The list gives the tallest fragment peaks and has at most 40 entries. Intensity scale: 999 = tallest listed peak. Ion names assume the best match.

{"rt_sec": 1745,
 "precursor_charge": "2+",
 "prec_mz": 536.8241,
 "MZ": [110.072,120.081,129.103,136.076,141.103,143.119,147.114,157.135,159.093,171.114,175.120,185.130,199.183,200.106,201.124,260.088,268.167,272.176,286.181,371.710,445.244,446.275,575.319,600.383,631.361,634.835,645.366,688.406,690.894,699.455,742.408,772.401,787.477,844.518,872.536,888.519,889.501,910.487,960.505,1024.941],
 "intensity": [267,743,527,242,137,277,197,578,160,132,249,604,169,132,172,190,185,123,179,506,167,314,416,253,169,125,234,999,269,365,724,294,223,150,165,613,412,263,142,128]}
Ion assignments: {"a2": 157.135, "y1": 175.120, "b2": 185.130, "b3-H2O": 268.167, "b3": 286.181, "y4": 446.275, "y5": 575.319, "y6": 688.406, "y7": 787.477, "y8": 888.519}
First choice: ALTVLETLGR (confidence 0.99)
Modifications: none
Calculated monoisotopic mass: 1071.6288 Da
Precursor mass error: +4.5 ppm
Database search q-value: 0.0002
Observed mass: 1071.634 Da
Residues the ladder does not order: A1-L2, T7-G9

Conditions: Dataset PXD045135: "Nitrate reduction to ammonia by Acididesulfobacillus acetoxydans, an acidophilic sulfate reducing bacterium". The sample under study is from Acididesulfobacillus acetoxydans. Conditions of this sample: strain: DSM 29876; material: cells; medium: anoxic basal medium with glycerol and yeast extract; time: mid-exponential phase; treatment: nitrate as electron acceptor (20 mM nitrate). The proteins had been digested by trypsin. These are HCD spectra acquired on Orbitrap Exploris 480.